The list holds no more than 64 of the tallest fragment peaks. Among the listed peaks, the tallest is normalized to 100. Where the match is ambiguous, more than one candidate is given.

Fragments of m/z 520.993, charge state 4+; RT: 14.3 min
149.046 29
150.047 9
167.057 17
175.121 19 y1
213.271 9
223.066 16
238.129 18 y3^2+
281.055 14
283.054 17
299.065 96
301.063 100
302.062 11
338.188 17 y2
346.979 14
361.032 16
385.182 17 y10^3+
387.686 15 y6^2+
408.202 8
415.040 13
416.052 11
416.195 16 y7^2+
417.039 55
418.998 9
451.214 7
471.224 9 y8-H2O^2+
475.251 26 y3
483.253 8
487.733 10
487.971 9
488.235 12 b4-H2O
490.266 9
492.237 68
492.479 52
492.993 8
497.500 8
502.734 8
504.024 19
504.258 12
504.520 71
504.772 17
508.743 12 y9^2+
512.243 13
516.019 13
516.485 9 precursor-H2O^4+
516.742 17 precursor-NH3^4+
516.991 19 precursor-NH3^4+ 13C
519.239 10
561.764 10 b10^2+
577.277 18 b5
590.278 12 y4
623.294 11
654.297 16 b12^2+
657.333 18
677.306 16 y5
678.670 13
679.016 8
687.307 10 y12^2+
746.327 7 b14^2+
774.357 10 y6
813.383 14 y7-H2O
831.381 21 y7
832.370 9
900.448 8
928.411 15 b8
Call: DHRPAMGYHGQGPSDHYR (confidence 0.99)
Elemental formula: C88H125N31O27S | Monoisotopic mass: 2079.9082 Da | Matched intensity: 29% | Backbone bonds with an ion: 12 of 17 | Protein match: Chromodomain-helicase-DNA-binding protein 2 (CHD2, O14647) | Residues: 1746-1763

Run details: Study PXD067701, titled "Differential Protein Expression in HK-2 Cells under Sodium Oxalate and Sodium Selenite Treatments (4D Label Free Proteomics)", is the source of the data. Source organism: Homo sapiens. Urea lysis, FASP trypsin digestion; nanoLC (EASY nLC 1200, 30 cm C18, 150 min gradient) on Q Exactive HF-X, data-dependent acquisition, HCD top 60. Sample details: strain: HK-2; material: cells. Digestion enzyme: trypsin. Which fragmentation method? HCD.